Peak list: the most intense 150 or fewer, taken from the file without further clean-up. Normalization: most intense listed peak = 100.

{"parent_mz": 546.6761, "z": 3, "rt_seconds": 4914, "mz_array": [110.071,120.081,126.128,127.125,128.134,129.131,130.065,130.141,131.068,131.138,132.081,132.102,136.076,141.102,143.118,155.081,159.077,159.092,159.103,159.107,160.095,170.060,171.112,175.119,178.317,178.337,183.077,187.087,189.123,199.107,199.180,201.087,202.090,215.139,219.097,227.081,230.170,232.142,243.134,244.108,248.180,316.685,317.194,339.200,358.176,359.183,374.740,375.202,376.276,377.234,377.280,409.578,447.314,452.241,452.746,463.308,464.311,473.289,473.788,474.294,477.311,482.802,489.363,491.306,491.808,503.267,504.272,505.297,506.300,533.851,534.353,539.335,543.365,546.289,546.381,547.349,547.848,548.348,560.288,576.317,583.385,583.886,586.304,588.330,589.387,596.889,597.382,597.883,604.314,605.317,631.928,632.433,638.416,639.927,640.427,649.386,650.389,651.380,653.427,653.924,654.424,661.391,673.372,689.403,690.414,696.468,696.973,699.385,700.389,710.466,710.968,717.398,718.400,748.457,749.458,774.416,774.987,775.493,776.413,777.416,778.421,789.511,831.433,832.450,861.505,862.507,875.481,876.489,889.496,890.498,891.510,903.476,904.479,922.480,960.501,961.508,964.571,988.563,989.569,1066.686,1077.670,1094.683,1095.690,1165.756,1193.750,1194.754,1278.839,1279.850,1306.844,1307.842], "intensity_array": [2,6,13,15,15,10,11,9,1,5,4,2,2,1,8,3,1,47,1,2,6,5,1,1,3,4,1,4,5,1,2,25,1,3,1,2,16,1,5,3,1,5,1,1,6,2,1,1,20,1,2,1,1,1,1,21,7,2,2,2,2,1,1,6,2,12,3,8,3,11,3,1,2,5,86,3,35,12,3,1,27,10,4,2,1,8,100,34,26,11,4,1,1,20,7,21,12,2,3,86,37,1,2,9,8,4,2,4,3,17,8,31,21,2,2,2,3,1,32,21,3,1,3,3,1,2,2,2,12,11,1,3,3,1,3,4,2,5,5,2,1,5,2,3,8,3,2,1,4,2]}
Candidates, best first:
1. (tmt)-GVLRPGTALVLLEA	0.75
Measured neutral mass: 1637.006 Da
Assigned peaks:
tag reporter	126.128
tag reporter	127.125
tag reporter	128.134
tag reporter	129.131
tag reporter	130.141
tag reporter	131.138
y2-H2O	201.087
y2-H2O+i	202.090
y2	219.097
intact tag	230.170
b8^2	491.306
b8^2+i	491.808
b9-NH3^2	539.335
b10^2	597.382
b10^2+i	597.883
b4-NH3	638.416
b11^2	653.924
b11^2+i	654.424
b12^2	710.466
b12^2+i	710.968
b13^2	774.987
b13^2+i	775.493
b8-NH3	964.571
a9	1066.686
b9-NH3	1077.670
b9	1094.683
b9+i	1095.690
a10	1165.756
b10	1193.750
b10+i	1194.754
a11	1278.839
a11+i	1279.850
b11	1306.844
b11+i	1307.842

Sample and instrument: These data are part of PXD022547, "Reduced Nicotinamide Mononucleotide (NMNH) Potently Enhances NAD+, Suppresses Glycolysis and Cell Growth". This one is from Homo sapiens. Sample conditions: material: cultured cells. The sample was digested using trypsin. Instrument = Orbitrap Fusion Lumos; fragmentation = HCD.